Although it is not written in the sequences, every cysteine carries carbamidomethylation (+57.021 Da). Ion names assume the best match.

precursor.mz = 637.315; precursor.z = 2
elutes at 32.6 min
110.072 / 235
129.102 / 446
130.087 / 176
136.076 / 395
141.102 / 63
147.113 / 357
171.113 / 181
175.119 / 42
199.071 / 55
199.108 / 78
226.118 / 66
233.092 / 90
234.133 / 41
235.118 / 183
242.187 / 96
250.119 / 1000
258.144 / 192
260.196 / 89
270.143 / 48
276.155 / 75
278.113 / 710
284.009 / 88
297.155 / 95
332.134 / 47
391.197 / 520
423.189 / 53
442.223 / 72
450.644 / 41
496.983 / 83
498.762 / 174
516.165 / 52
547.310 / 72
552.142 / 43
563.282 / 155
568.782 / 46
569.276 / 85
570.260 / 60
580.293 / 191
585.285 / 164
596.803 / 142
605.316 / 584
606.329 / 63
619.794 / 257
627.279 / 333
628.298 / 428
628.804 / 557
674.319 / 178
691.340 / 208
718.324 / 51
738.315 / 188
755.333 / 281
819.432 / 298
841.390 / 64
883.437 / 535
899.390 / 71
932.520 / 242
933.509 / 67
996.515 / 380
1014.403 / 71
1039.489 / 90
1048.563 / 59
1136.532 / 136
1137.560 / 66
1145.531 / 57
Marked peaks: 147.113: y1, 276.155: y2, 423.189: y3, 570.260: y4, 627.279: y5, 755.333: y6, 883.437: y7, 442.223: y7++, 996.515: y8, 498.762: y8++, 580.293: y9++, 278.113: b2, 391.197: b3, 129.102: y1-H2O, 130.087: y1-NH3, 258.144: y2-H2O, 563.282: y5-CH4SO, 691.340: y6-CH4SO, 738.315: y6-NH3, 819.432: y7-CH4SO, 932.520: y8-CH4SO, 250.119: a2, 605.316: prec-CH4SO++, 628.804: prec-NH3++, 242.187: int(LK), 136.076: Y immonium
Leading candidate: NYLKQGFM[Oxidation]EK
Estimated confidence: secure, 99%
Modifications: oxidation on M8 | Calculated monoisotopic mass: 1272.6173 Da | Explained intensity: 69% | Organism: Homo sapiens | Neutral mass: 1272.615 Da | Order not shown by the fragments: none

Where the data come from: This one is from Homo sapiens. Protease for the digest: trypsin. MS2 fragmentation method: HCD.